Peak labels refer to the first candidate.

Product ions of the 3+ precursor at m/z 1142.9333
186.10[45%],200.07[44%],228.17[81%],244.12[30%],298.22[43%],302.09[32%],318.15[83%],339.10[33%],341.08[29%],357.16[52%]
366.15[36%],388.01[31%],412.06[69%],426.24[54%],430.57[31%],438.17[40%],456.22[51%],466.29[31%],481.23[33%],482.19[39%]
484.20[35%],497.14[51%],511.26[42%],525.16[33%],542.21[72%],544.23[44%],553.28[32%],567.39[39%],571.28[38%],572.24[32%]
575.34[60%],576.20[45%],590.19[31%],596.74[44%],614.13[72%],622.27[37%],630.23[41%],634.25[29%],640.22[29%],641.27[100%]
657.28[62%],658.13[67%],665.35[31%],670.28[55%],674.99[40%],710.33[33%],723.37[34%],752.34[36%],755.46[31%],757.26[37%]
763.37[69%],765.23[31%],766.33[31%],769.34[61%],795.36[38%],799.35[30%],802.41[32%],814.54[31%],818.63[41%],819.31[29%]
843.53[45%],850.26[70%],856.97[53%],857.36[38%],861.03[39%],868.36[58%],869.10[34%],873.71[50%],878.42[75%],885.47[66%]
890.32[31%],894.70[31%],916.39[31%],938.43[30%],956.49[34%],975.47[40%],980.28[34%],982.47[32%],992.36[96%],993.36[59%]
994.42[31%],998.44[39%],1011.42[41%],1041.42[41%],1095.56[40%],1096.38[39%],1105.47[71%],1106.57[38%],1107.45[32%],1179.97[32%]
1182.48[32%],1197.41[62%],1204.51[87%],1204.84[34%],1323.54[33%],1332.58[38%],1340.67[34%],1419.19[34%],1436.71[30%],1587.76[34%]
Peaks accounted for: y_3 +GNK 318.15; y_6 +GSL 575.34; y_9 +GVM(+15.99) 878.42; y_10 +N 992.36; y_11 +I 1105.47; y_12 +V 1204.51; y_16 1587.76; b_2 +NL 228.17; b_3 +E 357.16; b_5 +NA 542.21; b_6 +D 657.28; b_9 +LDI 998.44; b_6-NH3 640.22; a_2 200.07; y_10 M+1 993.36; y_11 M+1 1106.57
Interpretation: NLENADLDIVQIGTLTEVGNIVINGVM(+15.99)GSLGNK (0.90)
Mods: oxidation on M27; Mass error: +2.0 ppm; Explained intensity: 22%; Cleavages seen: 12 of 32; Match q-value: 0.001; Species: Trichodesmium erythraeum; Residues the ladder does not order: N1-L2, N4-A5, L7-I9, V10-E17, V18-I21, G25-M27, G28-L30, G31-K33

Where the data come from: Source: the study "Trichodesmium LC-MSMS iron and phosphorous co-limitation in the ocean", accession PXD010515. Source species: Trichodesmium erythraeum IMS101. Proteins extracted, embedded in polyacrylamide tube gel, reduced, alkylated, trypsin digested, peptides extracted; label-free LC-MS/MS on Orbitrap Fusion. Conditions of this sample: strain: IMS101. The proteins were cleaved with trypsin. The instrument was Orbitrap Fusion. Low-resolution MS/MS; allow 0.5 m/z on fragment masses.